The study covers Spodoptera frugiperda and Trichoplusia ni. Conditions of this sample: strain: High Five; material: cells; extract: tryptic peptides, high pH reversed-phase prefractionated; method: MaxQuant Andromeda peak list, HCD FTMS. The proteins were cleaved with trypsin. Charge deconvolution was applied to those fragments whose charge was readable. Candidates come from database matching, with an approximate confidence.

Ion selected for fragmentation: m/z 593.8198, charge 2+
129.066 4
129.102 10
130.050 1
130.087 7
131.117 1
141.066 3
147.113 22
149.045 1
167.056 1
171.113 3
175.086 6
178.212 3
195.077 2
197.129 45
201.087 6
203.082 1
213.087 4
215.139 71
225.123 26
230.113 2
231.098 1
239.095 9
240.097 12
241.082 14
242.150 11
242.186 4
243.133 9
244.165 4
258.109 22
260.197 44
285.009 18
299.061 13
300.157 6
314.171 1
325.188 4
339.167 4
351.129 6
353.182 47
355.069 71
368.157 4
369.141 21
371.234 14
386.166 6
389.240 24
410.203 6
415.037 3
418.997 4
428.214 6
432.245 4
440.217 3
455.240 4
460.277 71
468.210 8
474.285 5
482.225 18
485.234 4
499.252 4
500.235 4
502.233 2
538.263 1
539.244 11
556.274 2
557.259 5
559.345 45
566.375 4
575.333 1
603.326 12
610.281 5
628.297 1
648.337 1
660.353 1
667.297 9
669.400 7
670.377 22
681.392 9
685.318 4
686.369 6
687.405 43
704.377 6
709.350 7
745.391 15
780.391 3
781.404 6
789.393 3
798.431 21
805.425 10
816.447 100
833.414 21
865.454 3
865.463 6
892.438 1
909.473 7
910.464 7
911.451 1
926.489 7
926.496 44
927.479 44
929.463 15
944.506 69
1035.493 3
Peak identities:
147.113,y1 +K
260.197,y2 +L
389.240,y3 +E
460.277,y4 +A
559.345,y5 +V
687.405,y6 +Q
816.447,y7 +E
944.506,y8 +Q
243.133,b2 +EL
500.235,b4 +QE
628.297,b5 +Q
129.102,y1-H2O
130.087,y1-NH3
242.186,y2-H2O
371.234,y3-H2O
669.400,y6-H2O
670.377,y6-NH3
798.431,y7-H2O
926.496,y8-H2O
927.479,y8-NH3
225.123,b2-H2O
353.182,b3-H2O
482.225,b4-H2O
610.281,b5-H2O
709.350,b6-H2O
780.391,b7-H2O
215.139,a2
171.113,int. VA
201.087,int. AE
230.113,int. QE-CO
240.097,int. QE-H2O
242.150,int. LQ
258.109,int. QE
300.157,int. VAE
314.171,int. AEL
368.157,int. QEQ-H2O
386.166,int. QEQ
428.214,int. EQVA
485.234,int. QEQV
499.252,int. LQEQ
Sequence: ELQEQVAELK [99%]
PTMs: none
Formula: C51H87N13O19
Monoisotopic mass: 1185.6241 Da
Error: +0.8 ppm
Share of listed intensity explained: 66%
Bonds covered: 8 of 9
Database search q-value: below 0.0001
Organism: Trichoplusia ni
Measured neutral mass: 1185.625 Da
Order not shown by the fragments: E1-L2